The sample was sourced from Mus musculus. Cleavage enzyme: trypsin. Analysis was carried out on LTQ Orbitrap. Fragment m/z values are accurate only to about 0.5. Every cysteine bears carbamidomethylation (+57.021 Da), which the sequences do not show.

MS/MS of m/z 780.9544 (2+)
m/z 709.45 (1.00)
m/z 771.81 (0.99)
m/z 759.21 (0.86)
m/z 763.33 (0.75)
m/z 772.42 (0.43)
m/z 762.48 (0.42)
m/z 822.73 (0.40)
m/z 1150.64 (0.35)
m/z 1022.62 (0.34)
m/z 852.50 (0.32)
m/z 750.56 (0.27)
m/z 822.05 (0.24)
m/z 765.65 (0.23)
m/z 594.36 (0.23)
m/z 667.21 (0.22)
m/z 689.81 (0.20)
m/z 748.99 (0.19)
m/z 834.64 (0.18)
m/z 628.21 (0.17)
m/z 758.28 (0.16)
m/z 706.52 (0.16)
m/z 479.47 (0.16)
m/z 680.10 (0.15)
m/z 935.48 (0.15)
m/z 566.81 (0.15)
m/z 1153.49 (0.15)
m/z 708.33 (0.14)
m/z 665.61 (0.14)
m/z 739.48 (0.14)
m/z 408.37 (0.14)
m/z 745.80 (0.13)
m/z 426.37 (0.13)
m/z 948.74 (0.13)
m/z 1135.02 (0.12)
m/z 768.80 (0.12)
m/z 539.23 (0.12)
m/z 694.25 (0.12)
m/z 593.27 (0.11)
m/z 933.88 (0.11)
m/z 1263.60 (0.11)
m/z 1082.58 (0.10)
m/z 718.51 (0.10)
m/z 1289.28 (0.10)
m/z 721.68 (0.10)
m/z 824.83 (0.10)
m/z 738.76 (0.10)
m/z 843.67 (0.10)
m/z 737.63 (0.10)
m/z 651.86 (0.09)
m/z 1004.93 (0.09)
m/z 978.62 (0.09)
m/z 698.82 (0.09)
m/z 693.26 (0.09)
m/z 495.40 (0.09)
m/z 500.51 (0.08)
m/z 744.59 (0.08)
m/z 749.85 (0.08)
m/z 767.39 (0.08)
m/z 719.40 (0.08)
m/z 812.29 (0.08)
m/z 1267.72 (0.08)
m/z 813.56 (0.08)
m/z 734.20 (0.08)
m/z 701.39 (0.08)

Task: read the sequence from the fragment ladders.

Precursor m/z = 780.9544, charge = 2+, neutral mass = 1559.894 Da.

Start at 19.018 (water plus a proton) and follow the y series from the C-terminus:
y? 408.37: +389.35 = an unresolved gap
y? 479.47: +71.10 = A
y? 594.36: +114.89 = D
y? 709.45: +115.09 = D
y? 822.73: +113.28 = L/I
y? 935.48: +112.75 = L/I
y? 1022.62: +87.14 = S
y? 1150.64: +128.02 = K/Q
y? 1263.60: +112.96 = L/I
Between the last y ion and the whole peptide (MH+): 297.30 = maybe C(+57.02) + H; order not shown

b series | from N-terminus | start H+ (1.007):
b? 539.23: +538.22 = an unresolved gap
b? 739.48: +200.25 = maybe A + E, or L/I + S, or T + V; order not shown
b? 852.50: +113.02 = L/I
b? 1082.58: +230.08 = maybe D + D, or E + T, or M + V; order not shown
b? 1153.49: +70.91 = A
b? 1267.72: +114.23 = N
MH+ minus water minus the last b ion: 275.17 = maybe C(+57.02) + D, or F + K/Q, or K/Q + M(+15.99); order not shown

From these steps alone: [gap 297.30]L(K/Q)SLLDDAN[gap 275.17]. L is written for L/I.

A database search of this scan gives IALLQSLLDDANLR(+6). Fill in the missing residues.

The gap of 297.30 is IAL, calculated 297.205.
The gap of 275.17 is LR(+6), calculated 275.205.
The whole peptide comes to 1559.898 Da, against 1559.894 measured.

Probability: 99%
Fragment matches: 709.45 y6, 771.81 precursor-H2O++, 822.73 y7, 1150.64 y10, 1022.62 y9, 852.50 b8, 594.36 y5, 834.64 b8-H2O, 479.47 y4, 935.48 y8, 1153.49 b11, 739.48 b7, 408.37 y3, 539.23 b5, 1263.60 y11, 1082.58 b10, 1267.72 b12